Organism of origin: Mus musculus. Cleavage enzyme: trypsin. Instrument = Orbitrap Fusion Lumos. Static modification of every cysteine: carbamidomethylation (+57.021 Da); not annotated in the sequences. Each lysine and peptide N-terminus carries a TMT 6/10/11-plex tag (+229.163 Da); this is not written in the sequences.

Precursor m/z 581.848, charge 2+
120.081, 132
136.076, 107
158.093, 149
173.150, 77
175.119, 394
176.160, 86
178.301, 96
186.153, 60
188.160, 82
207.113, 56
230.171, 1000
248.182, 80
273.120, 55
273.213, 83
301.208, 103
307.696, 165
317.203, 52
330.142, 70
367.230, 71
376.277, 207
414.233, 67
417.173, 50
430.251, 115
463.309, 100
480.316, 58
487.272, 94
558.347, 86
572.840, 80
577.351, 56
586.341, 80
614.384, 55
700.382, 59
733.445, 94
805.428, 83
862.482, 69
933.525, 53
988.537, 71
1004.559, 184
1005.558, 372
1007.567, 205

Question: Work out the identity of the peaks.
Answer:
y1 +K 376.277
y2 +S 463.309
y3 +N 577.351
y5 +GV 733.445
y6 +E 862.482
b1 +A 301.208
b2 +E 430.251
b3 +G 487.272
b4 +V 586.341
b5 +N 700.382
a1 273.213
a4 558.347
precursor-H2O++ 572.840
tag ion 230.171

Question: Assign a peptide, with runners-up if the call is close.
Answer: AEGVNSK (99%)

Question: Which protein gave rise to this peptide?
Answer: Translation initiation factor eIF2B subunit epsilon (Eif2b5, Q8CHW4), residues 495 to 501.

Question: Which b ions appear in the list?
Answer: b1, b2, b3, b4 and b5.

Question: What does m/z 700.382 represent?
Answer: m/z 700.382 represents b5, namely the first 5 residues (AEGVN), charge 1+.